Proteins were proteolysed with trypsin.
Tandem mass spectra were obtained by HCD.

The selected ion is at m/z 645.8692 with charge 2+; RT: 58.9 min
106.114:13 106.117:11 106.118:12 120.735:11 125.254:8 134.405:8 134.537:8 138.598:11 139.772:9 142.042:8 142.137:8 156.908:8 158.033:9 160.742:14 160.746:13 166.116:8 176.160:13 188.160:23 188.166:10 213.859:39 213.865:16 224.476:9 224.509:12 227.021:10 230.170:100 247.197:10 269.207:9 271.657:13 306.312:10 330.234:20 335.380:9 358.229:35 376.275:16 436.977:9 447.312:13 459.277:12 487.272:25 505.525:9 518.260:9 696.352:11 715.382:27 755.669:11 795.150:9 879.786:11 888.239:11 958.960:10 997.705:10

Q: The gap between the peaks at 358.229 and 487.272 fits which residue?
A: Observed 129.043, residue mass 129.043, matched to glutamate (E).

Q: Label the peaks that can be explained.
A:
y1 +K[TMT6plex]	376.275
y2 +A	447.312
b1 +[TMT6plex]-Q	358.229
b2 +E	487.272
b4 +LD	715.382
a1	330.234
a2	459.277
whole tag	230.170

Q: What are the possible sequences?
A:
#1 [TMT6plex]-QELDEAK[TMT6plex] (probable, 95%)

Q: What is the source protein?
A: Geminin (geminin, Q7JX41), residues 155 to 161.